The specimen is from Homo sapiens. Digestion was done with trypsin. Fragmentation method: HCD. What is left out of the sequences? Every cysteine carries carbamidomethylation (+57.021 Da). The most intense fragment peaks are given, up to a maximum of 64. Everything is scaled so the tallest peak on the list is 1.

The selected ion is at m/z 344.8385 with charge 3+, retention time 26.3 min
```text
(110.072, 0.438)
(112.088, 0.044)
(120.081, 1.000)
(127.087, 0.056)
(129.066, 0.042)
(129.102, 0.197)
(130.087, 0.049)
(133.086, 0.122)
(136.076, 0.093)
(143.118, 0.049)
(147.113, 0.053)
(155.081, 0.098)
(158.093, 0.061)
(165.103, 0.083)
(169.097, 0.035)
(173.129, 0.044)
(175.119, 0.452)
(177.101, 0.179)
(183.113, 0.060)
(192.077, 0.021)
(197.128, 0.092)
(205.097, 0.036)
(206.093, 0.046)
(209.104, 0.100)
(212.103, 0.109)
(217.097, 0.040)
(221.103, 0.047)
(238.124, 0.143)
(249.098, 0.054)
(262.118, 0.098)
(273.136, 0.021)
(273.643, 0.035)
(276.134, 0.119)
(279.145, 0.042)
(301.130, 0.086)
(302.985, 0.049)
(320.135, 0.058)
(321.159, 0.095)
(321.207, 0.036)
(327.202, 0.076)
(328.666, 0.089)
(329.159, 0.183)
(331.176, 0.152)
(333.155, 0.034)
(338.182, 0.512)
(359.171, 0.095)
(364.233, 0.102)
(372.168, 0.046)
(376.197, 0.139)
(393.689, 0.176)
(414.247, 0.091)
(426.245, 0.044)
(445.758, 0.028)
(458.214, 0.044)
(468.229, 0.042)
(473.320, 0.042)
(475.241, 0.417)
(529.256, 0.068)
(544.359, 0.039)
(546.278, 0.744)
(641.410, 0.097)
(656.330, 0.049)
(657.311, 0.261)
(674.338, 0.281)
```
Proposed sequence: PGGFQAHYR
Confidence: 0.99
Other possibilities: none
Calculated mass: 1031.4937 Da
Error: -0.0 ppm
Matched intensity: 74%
Backbone bonds with an ion: 8 of 8
Protein: Sequestosome-1 (SQSTM1, Q13501)
Protein positions: 60-68
Taxon: Homo sapiens
Neutral mass: 1031.494 Da
Residues whose order the peaks leave open: none
Peak identities: 175.119: y(1), 338.182: y(2), 475.241: y(3), 238.124: y(3) 2+, 546.278: y(4), 273.643: y(4) 2+, 674.338: y(5), 468.229: y(8) 2+, 155.081: b(2), 212.103: b(3), 359.171: b(4), 158.093: y(1)-NH3, 321.159: y(2)-NH3, 458.214: y(3)-NH3, 529.256: y(4)-NH3, 657.311: y(5)-NH3, 329.159: y(5)-NH3 2+, 127.087: a(2), 331.176: a(4), 177.101: GF-CO internal, 205.097: GF internal, 209.104: AH internal, 262.118: GGF internal, 273.136: HY-CO internal, 276.134: FQ internal, 301.130: HY internal, 333.155: GFQ internal, 372.168: AHY internal, 110.072: imm H, 112.088: imm R-NH3, 120.081: imm F, 136.076: imm Y